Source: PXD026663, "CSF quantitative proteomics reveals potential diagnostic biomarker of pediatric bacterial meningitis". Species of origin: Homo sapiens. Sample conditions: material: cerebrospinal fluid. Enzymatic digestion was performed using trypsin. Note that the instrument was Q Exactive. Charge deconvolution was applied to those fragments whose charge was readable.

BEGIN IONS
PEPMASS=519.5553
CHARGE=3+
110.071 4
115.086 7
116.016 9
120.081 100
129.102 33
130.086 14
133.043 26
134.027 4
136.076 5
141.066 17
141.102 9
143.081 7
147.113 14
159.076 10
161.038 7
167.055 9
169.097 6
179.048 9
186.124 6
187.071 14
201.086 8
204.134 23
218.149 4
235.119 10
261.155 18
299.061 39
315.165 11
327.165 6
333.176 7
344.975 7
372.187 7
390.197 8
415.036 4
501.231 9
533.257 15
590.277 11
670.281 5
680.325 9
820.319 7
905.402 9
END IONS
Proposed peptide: ADDK[Carbamidomethyl]ETC[Carbamidomethyl]FAEEGK (prob. 20%) or ADDKE[Carbamidomethyl]TC[Carbamidomethyl]FAEEGK (prob. 15%) or ADD[Carbamidomethyl]KETC[Carbamidomethyl]FAEEGK (prob. 15%) or ADDKETC[Carbamidomethyl]FAEE[Carbamidomethyl]GK (prob. 10%)
Too few site-determining ions to place the modification firmly.
Measured neutral mass: 1555.644 Da
Assignments, assuming the first:
ion	m/z
imm(F)	120.081
y1-H2O	129.102
y1-NH3	130.086
imm(C(cam))	133.043
y1	147.113
a2	159.076
y2-H2O	186.124
b2	187.071
internal AE	201.086
y2	204.134
y3-H2O	315.165
y3	333.176
y5	533.257
y6	680.325